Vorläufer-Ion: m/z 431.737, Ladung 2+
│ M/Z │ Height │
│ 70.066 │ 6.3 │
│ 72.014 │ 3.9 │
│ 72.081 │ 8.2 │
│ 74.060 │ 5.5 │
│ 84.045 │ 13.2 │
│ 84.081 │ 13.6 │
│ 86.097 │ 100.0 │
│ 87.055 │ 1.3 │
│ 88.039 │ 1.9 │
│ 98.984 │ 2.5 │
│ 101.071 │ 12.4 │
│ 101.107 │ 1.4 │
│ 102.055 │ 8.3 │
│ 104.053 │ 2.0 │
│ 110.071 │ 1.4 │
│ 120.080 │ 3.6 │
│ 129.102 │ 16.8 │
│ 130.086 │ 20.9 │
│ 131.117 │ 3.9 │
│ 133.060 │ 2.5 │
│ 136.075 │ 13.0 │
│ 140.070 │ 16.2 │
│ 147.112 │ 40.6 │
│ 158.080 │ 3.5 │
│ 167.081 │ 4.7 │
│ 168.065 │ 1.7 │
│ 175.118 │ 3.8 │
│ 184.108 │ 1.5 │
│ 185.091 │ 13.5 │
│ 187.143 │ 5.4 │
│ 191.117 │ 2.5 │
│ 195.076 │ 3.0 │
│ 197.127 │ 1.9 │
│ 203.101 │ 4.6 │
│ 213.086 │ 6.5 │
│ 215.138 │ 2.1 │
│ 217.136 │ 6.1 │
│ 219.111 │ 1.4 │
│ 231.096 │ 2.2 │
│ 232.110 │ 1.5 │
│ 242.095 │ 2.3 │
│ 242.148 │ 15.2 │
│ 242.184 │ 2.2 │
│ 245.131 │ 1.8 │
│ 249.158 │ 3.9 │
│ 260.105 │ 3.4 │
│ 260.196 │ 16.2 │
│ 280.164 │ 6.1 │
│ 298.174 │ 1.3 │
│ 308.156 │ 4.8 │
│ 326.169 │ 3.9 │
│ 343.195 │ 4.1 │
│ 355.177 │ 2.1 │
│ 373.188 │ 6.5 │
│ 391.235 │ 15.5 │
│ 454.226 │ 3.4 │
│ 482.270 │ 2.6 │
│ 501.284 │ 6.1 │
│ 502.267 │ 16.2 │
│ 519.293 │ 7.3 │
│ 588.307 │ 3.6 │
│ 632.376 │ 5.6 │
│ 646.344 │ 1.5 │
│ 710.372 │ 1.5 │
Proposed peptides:
  ETLQMLK (fair, 65%)
  ETLQMIK (speculative, 30%)
These differ only by I and L, which have the same mass.
Precursor neutral mass: 861.459 Da
Ion assignments (top candidate):
* 74.06 = Imm-T
* 84.05 = Imm-E-H2O
* 84.08 = Imm-K-NH3
* 86.10 = Imm-L/I
* 101.07 = Imm-Q
* 101.11 = Imm-K
* 102.06 = a1
* 104.05 = Imm-M
* 129.10 = y1-H2O
* 130.09 = y1-NH3
* 147.11 = y1
* 187.14 = internal TL-CO
* 197.13 = internal TL-H2O
* 203.10 = a2
* 213.09 = b2-H2O
* 215.14 = internal TL
* 217.14 = internal ML-CO
* 231.10 = b2
* 232.11 = internal QM-CO
* 242.15 = internal LQ
* 242.18 = y2-H2O
* 245.13 = internal ML
* 260.11 = internal QM
* 260.20 = y2
* 326.17 = b3-H2O
* 343.20 = internal TLQ
* 373.19 = internal LQM
* 391.24 = y3
* 454.23 = b4-H2O
* 501.28 = y4-H2O
* 502.27 = y4-NH3
* 519.29 = y4
* 632.38 = y5

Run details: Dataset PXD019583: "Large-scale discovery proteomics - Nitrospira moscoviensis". The sample comes from Nitrospira moscoviensis. Conditions of this sample: run type: fraction series; strain: M-1; genome: NZ_CP011801.1; material: cells; medium: NOB mineral salts medium with nitrite; setting: membrane bioreactor, steady state; extract: soluble protein fraction, high pH reversed-phase fractionated; fraction: high pH fraction 3. Digestion was done with trypsin. Spectra were acquired on Q Exactive.